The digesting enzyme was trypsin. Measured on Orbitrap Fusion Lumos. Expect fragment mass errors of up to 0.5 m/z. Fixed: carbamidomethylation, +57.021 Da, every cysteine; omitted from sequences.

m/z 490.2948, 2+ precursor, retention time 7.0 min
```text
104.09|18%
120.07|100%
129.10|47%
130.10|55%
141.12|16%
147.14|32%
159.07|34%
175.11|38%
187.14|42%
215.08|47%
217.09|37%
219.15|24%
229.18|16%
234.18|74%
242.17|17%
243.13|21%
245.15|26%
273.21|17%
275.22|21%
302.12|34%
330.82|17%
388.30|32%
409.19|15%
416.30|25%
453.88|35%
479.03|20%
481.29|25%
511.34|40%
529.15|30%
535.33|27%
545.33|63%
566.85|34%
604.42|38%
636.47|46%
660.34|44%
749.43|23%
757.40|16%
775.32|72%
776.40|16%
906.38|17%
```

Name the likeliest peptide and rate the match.
ETLTFLKK [almost certain]

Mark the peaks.
imm. F (120.07) | y1-18 (129.10) | y5 (636.47) | y3 (388.30) | y1 (147.14) | y4 (535.33) | precursor-18^2+ (481.29) | y6 (749.43) | y2 (275.22)

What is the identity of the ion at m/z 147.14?
m/z 147.14: y1, the last residue (K), charge 1+.

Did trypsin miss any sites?
The peptide has 1, after K7.

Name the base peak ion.
The peak at m/z 120.07 is assigned to imm. F, which represents the immonium ion of phenylalanine.

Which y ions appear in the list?
y1, y2, y3, y4, y5 and y6.